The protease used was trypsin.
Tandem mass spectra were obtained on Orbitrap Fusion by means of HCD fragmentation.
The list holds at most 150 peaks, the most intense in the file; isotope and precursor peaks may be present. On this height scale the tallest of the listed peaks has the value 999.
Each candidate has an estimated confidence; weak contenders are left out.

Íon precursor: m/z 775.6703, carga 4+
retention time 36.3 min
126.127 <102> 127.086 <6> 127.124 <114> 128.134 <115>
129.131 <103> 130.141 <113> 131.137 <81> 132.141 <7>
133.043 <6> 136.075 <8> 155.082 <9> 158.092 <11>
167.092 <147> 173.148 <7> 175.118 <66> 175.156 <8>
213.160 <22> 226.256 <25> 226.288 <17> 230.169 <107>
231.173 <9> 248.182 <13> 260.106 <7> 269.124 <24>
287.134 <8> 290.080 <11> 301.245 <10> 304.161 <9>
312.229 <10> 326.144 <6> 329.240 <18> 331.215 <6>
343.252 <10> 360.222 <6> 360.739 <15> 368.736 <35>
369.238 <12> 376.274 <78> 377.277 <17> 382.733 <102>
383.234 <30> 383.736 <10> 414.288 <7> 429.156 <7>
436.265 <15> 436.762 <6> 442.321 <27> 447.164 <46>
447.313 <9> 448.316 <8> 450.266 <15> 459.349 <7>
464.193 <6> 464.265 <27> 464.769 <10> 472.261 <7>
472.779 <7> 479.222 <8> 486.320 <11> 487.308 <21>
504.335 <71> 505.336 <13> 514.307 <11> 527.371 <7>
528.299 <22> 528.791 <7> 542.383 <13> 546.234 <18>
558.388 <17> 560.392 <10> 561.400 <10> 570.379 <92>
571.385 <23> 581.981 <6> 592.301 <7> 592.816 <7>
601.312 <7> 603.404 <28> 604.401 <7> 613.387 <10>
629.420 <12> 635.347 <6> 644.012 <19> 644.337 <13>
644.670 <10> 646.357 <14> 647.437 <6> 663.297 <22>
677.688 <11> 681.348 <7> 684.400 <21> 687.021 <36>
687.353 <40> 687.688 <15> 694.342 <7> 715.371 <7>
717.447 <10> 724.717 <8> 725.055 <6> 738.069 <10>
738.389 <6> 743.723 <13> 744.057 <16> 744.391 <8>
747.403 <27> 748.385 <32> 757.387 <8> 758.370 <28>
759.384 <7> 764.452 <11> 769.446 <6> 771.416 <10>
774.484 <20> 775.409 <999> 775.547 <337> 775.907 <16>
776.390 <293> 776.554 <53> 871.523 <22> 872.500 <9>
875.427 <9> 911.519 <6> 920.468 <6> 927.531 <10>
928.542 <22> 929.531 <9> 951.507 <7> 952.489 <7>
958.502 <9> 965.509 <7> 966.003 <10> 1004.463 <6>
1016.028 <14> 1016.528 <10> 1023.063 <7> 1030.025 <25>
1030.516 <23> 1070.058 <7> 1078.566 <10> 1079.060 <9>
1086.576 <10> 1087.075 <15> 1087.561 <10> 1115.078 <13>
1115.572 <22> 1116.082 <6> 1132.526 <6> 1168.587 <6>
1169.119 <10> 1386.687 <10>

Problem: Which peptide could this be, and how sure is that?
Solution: (+229.16)-VLQH(+57.02)YQESDK(+229.16)GEELGPGNVQK(+229.16) (confidence 90%)

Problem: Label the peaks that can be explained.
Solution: 376.274 y1+, 504.335 y2+, 603.404 y3+, 717.447 y4+, 871.523 y6+, 436.265 y6++, 928.542 y7+, 1023.063 y15++, 1087.075 y16++, 329.240 b1+, 442.321 b2+, 570.379 b3+, 764.452 b4+, 382.733 b4++, 927.531 b5+, 464.265 b5++, 528.299 b6++, 592.816 b7++, 1386.687 b9+, 581.981 b10+++, 965.509 b12++, 644.012 b12+++, 1030.025 b13++, 687.021 b13+++, 1086.576 b14++, 724.717 b14+++, 1115.078 b15++, 743.723 b15+++, 486.320 y2-H2O+, 487.308 y2-NH3+, 911.519 y7-NH3+, 1078.566 y16-NH3++, 301.245 a1+, 542.383 a3+, 771.416 prec-NH3++++, 127.086 int. GP-CO, 155.082 int. GP, 269.124 int. PGN, 326.144 int. GPGN, 136.075 imm. Y, 230.169 intact tag, 126.127 reporter, 127.124 reporter, 128.134 reporter, 129.131 reporter, 130.141 reporter, 131.137 reporter, 132.141 reporter isotope, 231.173 intact tag isotope, 377.277 y1+ isotope, 383.234 b4++ isotope, 383.736 b4++ 2nd isotope, 464.769 b5++ isotope, 505.336 y2+ isotope, 571.385 b3+ isotope, 687.353 b13+++ isotope, 687.688 b13+++ 2nd isotope, 725.055 b14+++ isotope, 744.057 b15+++ isotope, 744.391 b15+++ 2nd isotope, 966.003 b12++ isotope, 1079.060 y16-NH3++ isotope, 1115.572 b15++ isotope, 1116.082 b15++ 2nd isotope

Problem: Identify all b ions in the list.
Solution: b1, b2, b3, b4, b5, b6, b7, b9, b10, b12, b13, b14 and b15.

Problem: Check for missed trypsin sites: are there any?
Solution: 1 left uncut: after K10.